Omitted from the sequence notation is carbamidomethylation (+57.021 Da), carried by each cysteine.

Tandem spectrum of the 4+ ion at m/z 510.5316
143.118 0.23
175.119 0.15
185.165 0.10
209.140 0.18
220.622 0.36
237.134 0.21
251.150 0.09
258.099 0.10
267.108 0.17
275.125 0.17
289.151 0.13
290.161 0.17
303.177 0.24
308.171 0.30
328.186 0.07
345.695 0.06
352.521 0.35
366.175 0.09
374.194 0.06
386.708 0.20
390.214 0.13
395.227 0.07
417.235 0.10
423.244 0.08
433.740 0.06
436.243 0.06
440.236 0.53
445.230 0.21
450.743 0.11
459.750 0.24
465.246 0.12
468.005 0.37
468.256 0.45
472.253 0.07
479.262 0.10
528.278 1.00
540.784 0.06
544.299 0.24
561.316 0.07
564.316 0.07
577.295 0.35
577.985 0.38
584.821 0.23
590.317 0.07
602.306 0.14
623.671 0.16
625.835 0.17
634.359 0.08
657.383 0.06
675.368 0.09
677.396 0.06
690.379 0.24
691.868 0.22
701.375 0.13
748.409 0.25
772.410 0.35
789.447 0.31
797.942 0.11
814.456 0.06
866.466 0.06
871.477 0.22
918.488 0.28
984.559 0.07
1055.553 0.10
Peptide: AVHHVLDVIHEVLHHQR
Posterior probability: 99%
Formula: C91H143N31O23 | Precursor error: -0.0 ppm | Share of listed intensity explained: 92% | Bonds covered: 15 of 16 | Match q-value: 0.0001 | Species: Mus musculus | Residues the ladder does not order: A1-V2
Marked peaks: a2 (143.118); y1 (175.119); internal-VH-CO (209.140); y3++ (220.622); internal-VH (237.134); internal-IH (251.150); internal-HE (267.108); internal-HH (275.125); y4++ (289.151); b3-H2O (290.161); y2 (303.177); b3 (308.171); internal-VLD (328.186); y5++ (345.695); y8+++ (352.521); internal-HEV (366.175); internal-VHH (374.194); b7++ (386.708); y9+++ (390.214); y6++ (395.227); a4 (417.235); y14++++ (433.740); b8++ (436.243); y3 (440.236); b4 (445.230); y7-H2O++ (450.743); y7++ (459.750); internal-HVLD (465.246); y15++++ (468.005); y15++++ M+1 (468.256); internal-VIHE (479.262); y8++ (528.278); b5 (544.299); b10++ (561.316); y4 (577.295); y14+++ (577.985); y9++ (584.821); y15+++ (623.671); b11++ (625.835); y10++ (634.359); b6 (657.383); b12++ (675.368); y5 (690.379); y11++ (691.868); y12++ (748.409); b7 (772.410); y6 (789.447); y13++ (797.942); y14++ (866.466); b8 (871.477); y7 (918.488); b9 (984.559); y8 (1055.553)

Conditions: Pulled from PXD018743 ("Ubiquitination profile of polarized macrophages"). The sample comes from Mus musculus. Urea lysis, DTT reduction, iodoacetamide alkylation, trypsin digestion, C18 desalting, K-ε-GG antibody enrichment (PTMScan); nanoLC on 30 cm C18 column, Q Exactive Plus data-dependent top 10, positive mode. Digestion of the proteins employed trypsin. These are HCD spectra.